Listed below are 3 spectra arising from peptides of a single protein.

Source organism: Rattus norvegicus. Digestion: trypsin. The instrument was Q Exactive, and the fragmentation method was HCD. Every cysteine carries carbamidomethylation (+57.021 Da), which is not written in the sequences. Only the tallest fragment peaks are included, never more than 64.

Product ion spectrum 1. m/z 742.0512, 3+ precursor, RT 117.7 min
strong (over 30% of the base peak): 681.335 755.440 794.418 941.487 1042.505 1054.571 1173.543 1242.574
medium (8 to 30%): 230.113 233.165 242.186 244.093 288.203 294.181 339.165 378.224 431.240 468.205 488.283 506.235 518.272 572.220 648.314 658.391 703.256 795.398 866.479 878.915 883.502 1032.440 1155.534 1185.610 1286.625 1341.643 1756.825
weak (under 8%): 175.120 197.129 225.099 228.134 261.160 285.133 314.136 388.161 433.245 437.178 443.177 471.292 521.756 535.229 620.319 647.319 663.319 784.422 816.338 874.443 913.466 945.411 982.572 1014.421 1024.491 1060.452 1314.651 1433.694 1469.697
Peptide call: [Gln->pyro-Glu]-QLNEQPDHSPLVQPGLAELR (99%)
Assignments: 755.440: y(7) | 1242.574: b(11) | 378.224: y(7)++ | 883.502: y(8) | 1032.440: b(9) | 658.391: y(6) | 339.165: b(3) | 1341.643: b(12) | 468.205: b(4) | 288.203: y(2) | 866.479: y(8)-NH3 | 488.283: y(4) | 1469.697: b(13) | 437.178: internal PDHS | 175.120: y(1) | 1014.421: b(9)-H2O | 647.319: internal PDHSPL | 945.411: b(8) | 433.245: y(8)-H2O++ | 197.129: a(2) | 982.572: y(9)
Likely also present: LKTQPTDEEMLFIYSHFK, 3+, precursor 743.04. Ions: 242.186: b(2) | 294.181: y(2) | 431.240: y(3) | 471.292: b(4) | 518.272: y(4) | 681.335: y(5) | 784.422: b(7) | 794.418: y(6) | 913.466: b(8) | 941.487: y(7) | 1042.505: b(9) | 1054.571: y(8) | 1173.543: b(10) | 1185.610: y(9) | 1286.625: b(11) | 1314.651: y(10) | 1433.694: b(12) | 1756.825: y(14)

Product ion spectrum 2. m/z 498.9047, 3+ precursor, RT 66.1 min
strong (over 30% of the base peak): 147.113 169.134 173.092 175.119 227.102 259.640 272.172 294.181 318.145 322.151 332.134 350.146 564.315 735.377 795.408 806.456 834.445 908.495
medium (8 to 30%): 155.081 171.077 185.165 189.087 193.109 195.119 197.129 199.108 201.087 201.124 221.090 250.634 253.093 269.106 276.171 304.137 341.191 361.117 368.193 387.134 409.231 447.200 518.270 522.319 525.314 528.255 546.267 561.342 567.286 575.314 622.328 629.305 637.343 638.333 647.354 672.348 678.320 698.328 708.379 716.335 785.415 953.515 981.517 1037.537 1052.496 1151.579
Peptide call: AECPELSADLHPR (99%)
Assignments: 795.408: y(7) | 272.172: y(2) | 173.092: a(2) | 908.495: y(8) | 175.119: y(1) | 201.087: b(2) | 637.343: y(5) | 522.319: y(4) | 1037.537: y(9) | 409.231: y(3) | 708.379: y(6) | 361.117: b(3)

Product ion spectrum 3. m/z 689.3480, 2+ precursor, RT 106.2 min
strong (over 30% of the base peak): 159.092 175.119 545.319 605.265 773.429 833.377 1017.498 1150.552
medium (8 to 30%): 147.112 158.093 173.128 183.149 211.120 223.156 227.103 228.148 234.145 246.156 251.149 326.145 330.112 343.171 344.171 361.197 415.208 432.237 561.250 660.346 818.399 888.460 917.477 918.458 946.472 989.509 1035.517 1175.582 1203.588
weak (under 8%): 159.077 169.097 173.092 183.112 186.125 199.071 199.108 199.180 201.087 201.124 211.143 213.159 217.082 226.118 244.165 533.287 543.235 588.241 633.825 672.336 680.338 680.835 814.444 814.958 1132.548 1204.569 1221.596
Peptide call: ARDFDLDLAWR (99%)
Assignments: 545.319: y(4) | 833.377: b(7) | 175.119: y(1) | 605.265: b(5) | 773.429: y(6) | 1017.498: b(9) | 1150.552: y(9) | 159.092: W immonium | 211.120: b(2)-NH3 | 344.171: y(2)-NH3 | 888.460: y(7) | 1035.517: y(8) | 228.148: b(2) | 326.145: b(3)-NH3 | 343.171: b(3) | 660.346: y(5) | 158.093: y(1)-NH3 | 1203.588: b(10) | 946.472: b(8) | 1175.582: a(10) | 989.509: a(9) | 432.237: y(3) | 361.197: y(2) | 415.208: y(3)-NH3 | 588.241: b(5)-NH3 | 680.835: prec-NH3++ | 1132.548: y(9)-H2O | 680.338: prec-H2O++

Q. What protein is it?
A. Alpha-tocopherol transfer protein (Ttpa, P41034).

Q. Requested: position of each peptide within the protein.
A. QLNEQPDHSPLVQPGLAELR (13-32), ARDFDLDLAWR (58-68), AECPELSADLHPR (78-90).

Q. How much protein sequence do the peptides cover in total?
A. Coverage: 44 of 278 residues, 16%.